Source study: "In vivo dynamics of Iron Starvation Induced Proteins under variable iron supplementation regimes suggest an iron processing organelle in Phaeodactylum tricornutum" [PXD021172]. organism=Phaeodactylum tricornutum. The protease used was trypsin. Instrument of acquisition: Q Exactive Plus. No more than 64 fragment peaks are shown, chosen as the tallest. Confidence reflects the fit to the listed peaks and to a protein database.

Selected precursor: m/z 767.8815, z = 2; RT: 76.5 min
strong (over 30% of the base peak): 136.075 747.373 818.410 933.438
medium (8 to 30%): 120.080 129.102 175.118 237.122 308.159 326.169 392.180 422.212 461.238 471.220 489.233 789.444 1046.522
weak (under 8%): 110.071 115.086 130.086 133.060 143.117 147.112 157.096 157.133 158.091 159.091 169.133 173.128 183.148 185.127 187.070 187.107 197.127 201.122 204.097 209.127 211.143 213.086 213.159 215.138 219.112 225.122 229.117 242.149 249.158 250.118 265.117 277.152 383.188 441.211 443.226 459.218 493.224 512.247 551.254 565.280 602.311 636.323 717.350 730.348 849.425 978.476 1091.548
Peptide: GVESAIENVAGWFR
Est. probability: 90%
Elemental formula: C69H103N19O21; Calculated monoisotopic mass: 1533.7576 Da; Mass error: -6.0 ppm; Bond coverage: 7 of 13; Measured neutral mass: 1533.748 Da; Order not fixed by the main ion series: G1-V2, E3-A5, N8-V9, G11-F13
Fragment assignments:
* 120.080 = immonium F
* 129.102 = a2
* 157.096 = b2
* 158.091 = y1-NH3
* 159.091 = immonium W
* 175.118 = y1
* 565.280 = y4
* 636.323 = y5
* 849.425 = y7
* 978.476 = y8
* 1091.548 = y9